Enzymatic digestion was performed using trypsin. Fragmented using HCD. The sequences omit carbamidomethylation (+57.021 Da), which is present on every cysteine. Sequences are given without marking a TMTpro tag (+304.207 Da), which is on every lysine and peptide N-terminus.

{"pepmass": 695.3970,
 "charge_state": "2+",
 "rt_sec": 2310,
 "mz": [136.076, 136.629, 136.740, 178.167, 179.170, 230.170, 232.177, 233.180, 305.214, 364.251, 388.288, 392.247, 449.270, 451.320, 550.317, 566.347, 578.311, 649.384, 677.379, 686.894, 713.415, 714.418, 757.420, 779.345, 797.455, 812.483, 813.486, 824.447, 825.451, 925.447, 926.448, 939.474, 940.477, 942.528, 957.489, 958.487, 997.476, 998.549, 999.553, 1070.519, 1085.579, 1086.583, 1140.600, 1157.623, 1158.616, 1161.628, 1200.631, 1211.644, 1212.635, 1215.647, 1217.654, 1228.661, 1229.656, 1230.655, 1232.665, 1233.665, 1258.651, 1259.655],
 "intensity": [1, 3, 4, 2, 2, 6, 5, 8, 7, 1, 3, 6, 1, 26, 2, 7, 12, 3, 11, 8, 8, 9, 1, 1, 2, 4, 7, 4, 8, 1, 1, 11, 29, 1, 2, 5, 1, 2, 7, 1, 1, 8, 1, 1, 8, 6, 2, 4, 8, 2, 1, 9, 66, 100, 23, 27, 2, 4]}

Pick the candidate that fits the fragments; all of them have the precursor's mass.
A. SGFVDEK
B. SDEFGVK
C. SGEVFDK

Choose C, SGEVFDK. The matched b and y ions number 5 for A, 4 for B and 11 for C.

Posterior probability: 99%
Ion assignments: [(451.320, "y1"), (566.347, "y2"), (713.415, "y3"), (812.483, "y4"), (998.549, "y6"), (392.247, "b1"), (449.270, "b2"), (578.311, "b3"), (677.379, "b4"), (824.447, "b5"), (939.474, "b6"), (364.251, "a1"), (550.317, "a3"), (649.384, "a4"), (305.214, "intact tag")]